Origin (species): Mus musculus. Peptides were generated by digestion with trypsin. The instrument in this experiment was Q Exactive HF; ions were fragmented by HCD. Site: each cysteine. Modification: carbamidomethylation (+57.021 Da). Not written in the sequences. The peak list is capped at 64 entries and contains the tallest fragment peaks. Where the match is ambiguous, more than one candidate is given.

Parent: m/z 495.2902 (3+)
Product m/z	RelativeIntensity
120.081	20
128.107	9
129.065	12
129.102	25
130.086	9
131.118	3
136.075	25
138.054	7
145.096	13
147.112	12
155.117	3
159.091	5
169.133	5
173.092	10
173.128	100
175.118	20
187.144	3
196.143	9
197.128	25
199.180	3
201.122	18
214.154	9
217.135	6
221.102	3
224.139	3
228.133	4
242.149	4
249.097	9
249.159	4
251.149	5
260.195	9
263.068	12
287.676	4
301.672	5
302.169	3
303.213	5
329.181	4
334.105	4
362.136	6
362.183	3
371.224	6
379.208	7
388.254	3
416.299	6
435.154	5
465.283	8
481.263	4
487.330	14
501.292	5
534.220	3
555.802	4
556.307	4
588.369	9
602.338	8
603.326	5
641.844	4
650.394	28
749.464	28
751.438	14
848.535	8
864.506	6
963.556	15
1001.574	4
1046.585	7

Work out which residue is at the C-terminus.
K = lysine.

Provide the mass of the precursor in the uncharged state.
The calculation (m/z − 1.00728) × 3 returns 1482.849 Da.

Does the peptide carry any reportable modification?
No modification to report.

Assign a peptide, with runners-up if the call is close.
1. QILQHLYTVQLK 99%

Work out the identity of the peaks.
m/z 147.112: y1
m/z 260.195: y2
m/z 388.254: y3
m/z 588.369: y5
m/z 751.438: y6
m/z 1001.574: y8
m/z 501.292: y8++
m/z 242.149: b2
m/z 129.102: y1-H2O
m/z 130.086: y1-NH3
m/z 371.224: y3-NH3
m/z 224.139: b2-H2O
m/z 465.283: b4-H2O
m/z 602.338: b5-H2O
m/z 603.326: b5-NH3
m/z 301.672: b5-H2O++
m/z 214.154: a2
m/z 329.181: TVQ internal
m/z 379.208: LQH internal
m/z 136.075: imm(Y)
Looks chimeric with: TVTAM(ox)DVVYALKR (3+, m/z 494.93): y1 175.118, b2 201.122, b3 302.169, y2 303.213, y3 416.299, y4 487.330, y5 650.394, y6 749.464, y7 848.535, y8 963.556